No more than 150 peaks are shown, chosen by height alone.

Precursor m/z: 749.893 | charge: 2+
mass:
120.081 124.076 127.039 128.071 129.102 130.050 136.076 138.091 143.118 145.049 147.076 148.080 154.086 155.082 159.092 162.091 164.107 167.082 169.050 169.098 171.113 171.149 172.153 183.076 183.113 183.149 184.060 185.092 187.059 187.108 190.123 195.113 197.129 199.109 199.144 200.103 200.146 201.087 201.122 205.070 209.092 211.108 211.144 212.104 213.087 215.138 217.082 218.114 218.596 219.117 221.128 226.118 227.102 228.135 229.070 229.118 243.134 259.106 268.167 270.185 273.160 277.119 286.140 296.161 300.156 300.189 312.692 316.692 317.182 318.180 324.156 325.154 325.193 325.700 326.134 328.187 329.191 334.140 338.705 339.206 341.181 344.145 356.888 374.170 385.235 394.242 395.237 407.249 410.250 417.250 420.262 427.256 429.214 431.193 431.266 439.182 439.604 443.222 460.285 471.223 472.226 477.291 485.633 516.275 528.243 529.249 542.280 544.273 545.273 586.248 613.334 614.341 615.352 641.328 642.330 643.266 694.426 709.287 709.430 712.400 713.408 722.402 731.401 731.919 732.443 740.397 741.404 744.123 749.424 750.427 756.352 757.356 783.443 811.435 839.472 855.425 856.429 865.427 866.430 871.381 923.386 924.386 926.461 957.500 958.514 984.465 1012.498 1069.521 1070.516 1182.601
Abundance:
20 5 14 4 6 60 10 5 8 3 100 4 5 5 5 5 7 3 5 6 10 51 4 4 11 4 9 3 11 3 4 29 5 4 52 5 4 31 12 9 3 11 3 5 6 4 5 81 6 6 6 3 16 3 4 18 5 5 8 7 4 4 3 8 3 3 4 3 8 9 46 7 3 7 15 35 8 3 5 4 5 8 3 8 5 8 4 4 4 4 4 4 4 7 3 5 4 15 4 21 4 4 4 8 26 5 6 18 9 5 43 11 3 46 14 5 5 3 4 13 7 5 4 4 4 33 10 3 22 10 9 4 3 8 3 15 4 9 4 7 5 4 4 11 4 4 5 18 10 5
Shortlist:
1. VVEVDPPEFGIVAQ (confident)
Modifications: none
Matched intensity: 52%
Bond coverage: 10 of 13
From protein: AAA ATPase (AA0117_g7251, A0A177DV76)
Location: 182-195
Observed mass: 1497.771 Da
Specificity: one end was not made by the enzyme
Assignments: 120.081 -> imm. F; 130.050 -> y1-NH3; 147.076 -> y1; 148.080 -> y1 isotope; 171.149 -> a2; 172.153 -> a2 isotope; 199.144 -> b2; 200.103 -> y2-H2O; 200.146 -> b2 isotope; 201.087 -> y2-NH3; 218.114 -> y2; 219.117 -> y2 isotope; 300.156 -> y3-NH3; 300.189 -> a3; 317.182 -> y3; 318.180 -> internal FGI; 324.156 -> internal PPE; 326.134 -> internal EVD-H2O; 328.187 -> b3; 329.191 -> b3 isotope; 334.140 -> internal EFG; 344.145 -> internal EVD; 374.170 -> internal PEF; 417.250 -> internal FGIV; 427.256 -> b4; 431.193 -> internal PEFG; 439.182 -> internal DPPE; 471.223 -> internal PPEF; 472.226 -> internal PPEF isotope; 528.243 -> internal PPEFG; 529.249 -> internal PPEFG isotope; 542.280 -> b5; 544.273 -> internal PEFGI; 545.273 -> internal PEFGI isotope; 641.328 -> internal PPEFGI; 642.330 -> internal PPEFGI isotope; 865.427 -> b8; 866.430 -> b8 isotope; 957.500 -> y9; 1012.498 -> b9; 1069.521 -> b10; 1070.516 -> b10 isotope; 1182.601 -> b11

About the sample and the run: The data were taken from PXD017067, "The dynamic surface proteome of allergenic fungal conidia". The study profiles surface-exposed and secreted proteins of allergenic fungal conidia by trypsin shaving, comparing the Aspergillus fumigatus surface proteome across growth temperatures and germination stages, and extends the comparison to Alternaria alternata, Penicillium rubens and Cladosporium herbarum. Sample details: organism: Alternaria alternata; material: resting conidia. The protein sample was treated with trypsin for digestion. The instrument was Q Exactive.